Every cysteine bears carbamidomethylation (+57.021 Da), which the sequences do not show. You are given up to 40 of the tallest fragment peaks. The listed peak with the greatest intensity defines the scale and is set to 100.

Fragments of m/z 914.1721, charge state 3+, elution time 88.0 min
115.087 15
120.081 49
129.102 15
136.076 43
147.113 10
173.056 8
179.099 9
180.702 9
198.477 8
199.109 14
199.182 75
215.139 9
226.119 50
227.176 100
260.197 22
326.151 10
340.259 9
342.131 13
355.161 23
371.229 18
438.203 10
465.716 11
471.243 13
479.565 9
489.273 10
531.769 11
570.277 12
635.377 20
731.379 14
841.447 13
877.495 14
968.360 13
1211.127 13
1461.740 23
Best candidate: ILILDEPTAVLTPQETEELFVELK (prob. 0.90)
Elemental formula: C126H206N26O41
Monoisotopic mass: 2739.4834 Da
Mass error: +4.0 ppm
Backbone bonds with an ion: 7 of 23
From protein: ABC transporter domain-containing protein (HMPREF9195_01190, A0AA87NQN7)
Precursor neutral mass: 2739.494 Da
Residues whose order the peaks leave open: L4-T12, P13-E17, E18-L19, F20-E22
Matched peaks: 147.113 [y1], 260.197 [y2], 635.377 [y5], 877.495 [y7], 1461.740 [y12], 731.379 [y12(2+)], 227.176 [b2], 340.259 [b3], 129.102 [y1-H2O], 371.229 [y3-H2O], 199.182 [a2], 199.109 [internal-PT], 215.139 [internal-LT], 226.119 [internal-PQ], 342.131 [internal-DEP], 355.161 [internal-PQE], 471.243 [internal-ILDE], 489.273 [internal-ELFV], 120.081 [imm F]

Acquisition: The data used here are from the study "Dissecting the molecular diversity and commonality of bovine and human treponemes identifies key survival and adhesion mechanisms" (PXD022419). Sample conditions: material: cell pellet. Cleaved with trypsin. MS instrument: Q Exactive.